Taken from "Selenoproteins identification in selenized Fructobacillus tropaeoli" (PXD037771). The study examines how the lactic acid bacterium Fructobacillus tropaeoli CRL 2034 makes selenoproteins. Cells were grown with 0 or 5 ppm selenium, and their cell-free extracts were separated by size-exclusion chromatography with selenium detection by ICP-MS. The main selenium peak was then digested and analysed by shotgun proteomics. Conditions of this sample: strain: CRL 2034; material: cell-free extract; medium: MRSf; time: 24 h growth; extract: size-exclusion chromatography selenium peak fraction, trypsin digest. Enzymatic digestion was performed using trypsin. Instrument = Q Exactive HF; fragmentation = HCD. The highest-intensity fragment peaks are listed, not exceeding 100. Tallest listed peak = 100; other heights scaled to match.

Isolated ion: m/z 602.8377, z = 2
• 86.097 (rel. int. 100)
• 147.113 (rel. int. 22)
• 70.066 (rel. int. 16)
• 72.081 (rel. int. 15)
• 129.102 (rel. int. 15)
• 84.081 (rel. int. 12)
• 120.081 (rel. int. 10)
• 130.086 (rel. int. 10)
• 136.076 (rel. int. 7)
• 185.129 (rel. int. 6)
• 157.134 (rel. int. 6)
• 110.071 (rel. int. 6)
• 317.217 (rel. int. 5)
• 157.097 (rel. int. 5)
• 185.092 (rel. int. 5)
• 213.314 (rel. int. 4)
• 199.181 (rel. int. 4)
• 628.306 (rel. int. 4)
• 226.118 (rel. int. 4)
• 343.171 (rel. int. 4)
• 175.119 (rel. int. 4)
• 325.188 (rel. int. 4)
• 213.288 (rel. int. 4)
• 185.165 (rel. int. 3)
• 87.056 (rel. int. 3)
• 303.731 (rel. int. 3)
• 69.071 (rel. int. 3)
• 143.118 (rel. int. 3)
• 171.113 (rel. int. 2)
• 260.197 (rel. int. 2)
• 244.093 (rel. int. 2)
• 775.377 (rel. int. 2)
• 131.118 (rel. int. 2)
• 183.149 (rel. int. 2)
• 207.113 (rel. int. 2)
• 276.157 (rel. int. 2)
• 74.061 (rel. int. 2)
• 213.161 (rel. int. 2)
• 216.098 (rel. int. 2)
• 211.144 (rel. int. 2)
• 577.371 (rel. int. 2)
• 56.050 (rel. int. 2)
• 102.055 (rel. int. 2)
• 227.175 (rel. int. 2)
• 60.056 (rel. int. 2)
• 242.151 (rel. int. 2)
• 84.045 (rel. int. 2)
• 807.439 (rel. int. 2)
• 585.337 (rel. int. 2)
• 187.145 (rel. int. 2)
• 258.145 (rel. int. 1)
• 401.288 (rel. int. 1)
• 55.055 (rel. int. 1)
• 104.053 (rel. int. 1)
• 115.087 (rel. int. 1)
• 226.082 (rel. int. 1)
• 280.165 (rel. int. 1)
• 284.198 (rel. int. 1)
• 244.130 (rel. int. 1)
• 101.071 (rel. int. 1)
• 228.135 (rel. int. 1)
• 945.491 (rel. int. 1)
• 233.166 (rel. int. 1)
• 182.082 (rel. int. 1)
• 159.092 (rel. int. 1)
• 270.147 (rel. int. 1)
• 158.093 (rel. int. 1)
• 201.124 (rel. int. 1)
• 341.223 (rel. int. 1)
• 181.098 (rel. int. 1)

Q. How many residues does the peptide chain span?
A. The peptide is 11 residues long.

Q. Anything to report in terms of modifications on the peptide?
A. Nope.

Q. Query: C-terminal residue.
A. Residue: lysine (K).

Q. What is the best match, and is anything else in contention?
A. RADLGDFLGIK, firm

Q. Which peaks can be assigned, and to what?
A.
y_1	147.11
y_2	260.20
y_3	317.22
y_5	577.37
b_3	343.17
b_6	628.31
b_7	775.38
b_9	945.49
y_1-H2O	129.10
y_1-NH3	130.09
int(LG-CO)	143.12
int(LG)	171.11
int(LGI)	284.20
immonium K-NH3	84.08
immonium L/I	86.10
immonium F	120.08